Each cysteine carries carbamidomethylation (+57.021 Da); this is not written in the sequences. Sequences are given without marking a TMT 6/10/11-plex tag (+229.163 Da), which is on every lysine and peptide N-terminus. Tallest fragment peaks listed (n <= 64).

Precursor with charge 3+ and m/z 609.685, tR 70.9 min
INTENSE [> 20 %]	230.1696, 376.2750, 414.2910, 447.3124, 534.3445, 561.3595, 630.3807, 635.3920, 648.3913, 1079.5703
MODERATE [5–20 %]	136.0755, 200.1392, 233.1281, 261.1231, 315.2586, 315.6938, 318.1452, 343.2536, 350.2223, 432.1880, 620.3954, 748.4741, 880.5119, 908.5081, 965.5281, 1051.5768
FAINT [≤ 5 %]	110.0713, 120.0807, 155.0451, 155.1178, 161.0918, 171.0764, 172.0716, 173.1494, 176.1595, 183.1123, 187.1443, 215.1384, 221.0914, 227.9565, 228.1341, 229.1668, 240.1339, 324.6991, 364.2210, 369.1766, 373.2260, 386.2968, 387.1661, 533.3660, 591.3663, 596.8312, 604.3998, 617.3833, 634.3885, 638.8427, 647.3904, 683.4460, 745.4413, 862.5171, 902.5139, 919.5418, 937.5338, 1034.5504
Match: IAFSPYGNITSAK
Estimated probability: 99%
PTMs: only the fixed ones
Molecular formula: C79[13C]8H137N17[15N]2O23
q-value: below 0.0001
Protein match: Polyadenylate-binding protein (pAbp, P21187)
Residues: 305-317
Species: Drosophila melanogaster
Fragment annotation:
120.0807 F immonium
136.0755 Y immonium
172.0716 int GN
187.1443 int IT-CO
200.1392 int NI-CO
215.1384 int IT
221.0914 int YG
228.1341 int NI
230.1696 whole tag
233.1281 int PY-CO
261.1231 int PY
315.2586 a1
318.1452 int PYG
343.2536 b1
376.2750 y1
386.2968 a2
414.2910 b2
432.1880 int PYGN
447.3124 y2
533.3660 a3
534.3445 y3
561.3595 b3
617.3833 y4-H2O
620.3954 a4
630.3807 b4-H2O
635.3920 y4
648.3913 b4
745.4413 b5
748.4741 y5
862.5171 y6
880.5119 a6
902.5139 y7-NH3
908.5081 b6
919.5418 y7
937.5338 a7
965.5281 b7
1051.5768 a8
1079.5703 b8

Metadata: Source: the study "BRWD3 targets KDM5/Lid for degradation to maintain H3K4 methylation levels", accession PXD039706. Sample organism: Drosophila melanogaster. Sample details: material: embryos; time: 18-24 h after egg laying; extract: anti-HA immunoprecipitation; mixed conditions: BRWD3-HA IP and Oregon-R control IP, 3 replicates each. Enzyme: trypsin. The peptide ions were fragmented by HCD; the mass spectrometer was Orbitrap Fusion.